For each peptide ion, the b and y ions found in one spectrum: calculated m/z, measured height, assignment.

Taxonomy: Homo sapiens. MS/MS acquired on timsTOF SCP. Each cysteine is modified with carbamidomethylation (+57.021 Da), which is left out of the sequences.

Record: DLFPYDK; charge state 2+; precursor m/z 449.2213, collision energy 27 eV
229.118 (59) <b2>
262.140 (34) <y2>
425.203 (72) <y3>
522.256 (100) <y4>
669.324 (66) <y5>

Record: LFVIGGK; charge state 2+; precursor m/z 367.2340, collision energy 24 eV
261.156 (39) <y3>
261.160 (32) <b2>
374.240 (62) <y4>
473.308 (100) <y5>
473.312 (25) <b4>
620.377 (95) <y6>

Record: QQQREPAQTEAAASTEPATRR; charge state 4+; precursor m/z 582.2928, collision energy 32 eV
257.124 (37) <b2>
300.682 (36) <y5(2+)>
335.667 (3) <b5(2+)>
384.193 (29) <b6(2+)>
415.728 (35) <y7(2+)>
419.712 (45) <b7(2+)>
459.244 (32) <y8(2+)>
483.741 (45) <b8(2+)>
494.762 (66) <y9(2+)>
530.281 (42) <y10(2+)>
534.265 (42) <b9(2+)>
565.799 (100) <y11(2+)>
600.358 (37) <y5>
630.321 (51) <y12(2+)>
634.305 (27) <b11(2+)>
670.327 (13) <b5>
680.844 (37) <y13(2+)>
729.400 (17) <y6>
744.874 (37) <y14(2+)>
767.379 (26) <b6>
780.392 (91) <y15(2+)>
828.919 (18) <y16(2+)>
830.448 (14) <y7>
838.417 (76) <b7>
917.480 (28) <y8>
1059.554 (23) <y10>
1067.523 (19) <b9>
1196.565 (25) <b10>